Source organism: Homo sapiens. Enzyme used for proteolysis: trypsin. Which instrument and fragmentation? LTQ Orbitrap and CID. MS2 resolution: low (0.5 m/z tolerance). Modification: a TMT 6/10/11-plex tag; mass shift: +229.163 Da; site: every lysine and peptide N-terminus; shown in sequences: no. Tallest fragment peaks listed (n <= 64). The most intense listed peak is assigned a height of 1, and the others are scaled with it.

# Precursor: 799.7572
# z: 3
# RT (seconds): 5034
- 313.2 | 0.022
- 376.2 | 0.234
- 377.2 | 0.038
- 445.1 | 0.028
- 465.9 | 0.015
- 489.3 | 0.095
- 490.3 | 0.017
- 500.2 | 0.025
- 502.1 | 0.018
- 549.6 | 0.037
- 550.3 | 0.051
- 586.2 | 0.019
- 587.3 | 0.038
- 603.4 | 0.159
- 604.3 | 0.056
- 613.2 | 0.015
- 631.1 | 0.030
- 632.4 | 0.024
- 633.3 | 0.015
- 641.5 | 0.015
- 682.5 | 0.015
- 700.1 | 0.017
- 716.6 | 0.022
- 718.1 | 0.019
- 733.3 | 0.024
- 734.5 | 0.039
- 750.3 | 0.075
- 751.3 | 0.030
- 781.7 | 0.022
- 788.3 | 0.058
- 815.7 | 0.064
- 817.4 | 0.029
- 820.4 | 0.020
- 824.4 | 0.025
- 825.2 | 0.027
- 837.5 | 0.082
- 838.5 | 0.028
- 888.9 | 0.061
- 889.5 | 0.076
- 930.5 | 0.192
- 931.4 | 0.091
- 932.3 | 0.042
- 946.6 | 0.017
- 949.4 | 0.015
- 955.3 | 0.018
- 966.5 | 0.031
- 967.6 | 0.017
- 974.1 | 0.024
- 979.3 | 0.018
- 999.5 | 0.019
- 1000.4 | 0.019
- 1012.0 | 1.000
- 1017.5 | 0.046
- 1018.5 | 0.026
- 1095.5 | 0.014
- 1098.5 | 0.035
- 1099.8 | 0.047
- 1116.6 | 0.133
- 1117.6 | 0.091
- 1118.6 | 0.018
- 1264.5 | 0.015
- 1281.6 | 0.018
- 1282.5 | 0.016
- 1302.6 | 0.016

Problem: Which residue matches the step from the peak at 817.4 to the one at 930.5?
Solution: It works out to 113.1, which fits leucine or isoleucine (L/I) (residue mass 113.1).

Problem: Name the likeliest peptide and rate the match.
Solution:
1. MVEDLISVGEEESFNLK (0.99)

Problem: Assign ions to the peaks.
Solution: y1 at 376.2, y1 13C at 377.2, y2 at 489.3, y2 13C at 490.3, b9 2+ at 587.3, y3 at 603.4, y3 13C at 604.3, b11 2+ at 716.6, y4-NH3 at 733.3, y11 2+ at 734.5, y4 at 750.3, y4 13C at 751.3, b5 at 817.4, y5-NH3 at 820.4, b13 2+ at 824.4, y5 at 837.5, y5 13C at 838.5, b14-H2O 2+ at 888.9, b6 at 930.5, b6 13C at 931.4, y6 at 966.5, y6 13C at 967.6, b7 at 1017.5, b7 13C at 1018.5, b8-H2O at 1098.5, b8 at 1116.6, b8 13C at 1117.6, b10 at 1302.6

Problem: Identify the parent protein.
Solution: HEAT repeat-containing protein 1 (HEATR1, Q9H583), residues 683 to 699.

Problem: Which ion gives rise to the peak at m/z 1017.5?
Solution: The ion b7 gives the peak at m/z 1017.5; it corresponds to the first 7 residues (MVEDLIS), charge 1+.

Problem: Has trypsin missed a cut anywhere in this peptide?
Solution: None were missed.